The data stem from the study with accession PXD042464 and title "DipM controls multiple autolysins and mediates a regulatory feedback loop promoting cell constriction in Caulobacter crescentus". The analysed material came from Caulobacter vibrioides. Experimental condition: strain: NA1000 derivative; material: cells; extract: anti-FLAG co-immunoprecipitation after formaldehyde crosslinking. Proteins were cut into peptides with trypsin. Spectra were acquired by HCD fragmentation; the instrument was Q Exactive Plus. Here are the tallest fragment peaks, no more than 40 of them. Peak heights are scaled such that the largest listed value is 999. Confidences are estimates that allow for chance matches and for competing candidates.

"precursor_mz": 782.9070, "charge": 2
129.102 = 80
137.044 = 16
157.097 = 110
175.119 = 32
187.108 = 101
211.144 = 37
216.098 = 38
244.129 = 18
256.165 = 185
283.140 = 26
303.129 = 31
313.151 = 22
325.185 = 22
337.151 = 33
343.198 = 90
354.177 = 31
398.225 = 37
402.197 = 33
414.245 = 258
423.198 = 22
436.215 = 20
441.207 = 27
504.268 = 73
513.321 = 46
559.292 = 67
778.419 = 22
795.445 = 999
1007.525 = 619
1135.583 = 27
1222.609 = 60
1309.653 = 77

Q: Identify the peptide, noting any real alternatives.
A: GVVSSQPDPGQVPAAR - 0.99

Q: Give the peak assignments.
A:
mz,ion
175.119,y1
414.245,y4
795.445,y8
398.225,y8(2+)
1007.525,y10
504.268,y10(2+)
1135.583,y11
1222.609,y12
1309.653,y13
157.097,b2
256.165,b3
343.198,b4
778.419,y8-17
559.292,y11-18(2+)
325.185,b4-18
129.102,a2
187.108,int VS
216.098,int SQ
283.140,int PGQ
303.129,int SSQ
313.151,int SQP
402.197,int VSSQ